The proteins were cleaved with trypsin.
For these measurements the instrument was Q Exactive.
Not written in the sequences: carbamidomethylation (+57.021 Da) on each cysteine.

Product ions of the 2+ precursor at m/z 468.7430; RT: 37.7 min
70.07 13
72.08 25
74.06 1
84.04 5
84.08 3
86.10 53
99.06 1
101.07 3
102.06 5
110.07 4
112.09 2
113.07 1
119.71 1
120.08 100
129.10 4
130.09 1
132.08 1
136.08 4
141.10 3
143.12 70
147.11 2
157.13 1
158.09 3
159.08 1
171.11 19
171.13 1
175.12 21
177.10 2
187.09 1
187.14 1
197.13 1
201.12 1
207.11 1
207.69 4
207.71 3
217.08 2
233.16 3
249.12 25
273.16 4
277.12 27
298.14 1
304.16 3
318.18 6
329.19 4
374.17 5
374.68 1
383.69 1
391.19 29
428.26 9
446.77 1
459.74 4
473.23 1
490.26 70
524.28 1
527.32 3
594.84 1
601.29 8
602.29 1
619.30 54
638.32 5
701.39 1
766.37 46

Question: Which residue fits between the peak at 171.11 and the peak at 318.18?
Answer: Gap: 147.07 | Match: phenylalanine (F) | Residue mass: 147.07

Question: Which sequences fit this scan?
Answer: GLFEVSER
Probability: 99%
Close rivals: n/a

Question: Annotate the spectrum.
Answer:
120.08 → imm F
143.12 → a2+
490.26 → y4+
619.30 → y5+
86.10 → imm L/I
766.37 → y6+
391.19 → y3+
277.12 → int. FE
72.08 → imm V
249.12 → int. FE-CO
175.12 → y1+
171.11 → b2+
601.29 → y5-H2O+
318.18 → b3+
102.06 → imm E
374.17 → y3-NH3+
84.04 → imm E-H2O
459.74 → prec-H2O++
158.09 → y1-NH3+
304.16 → y2+
112.09 → imm R-NH3
217.08 → int. SE
383.69 → y6++
374.68 → y6-H2O++
473.23 → y4-NH3+

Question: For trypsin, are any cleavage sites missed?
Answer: None were missed.

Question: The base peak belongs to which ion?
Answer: The ion imm F accounts for m/z 120.08: the immonium ion of phenylalanine.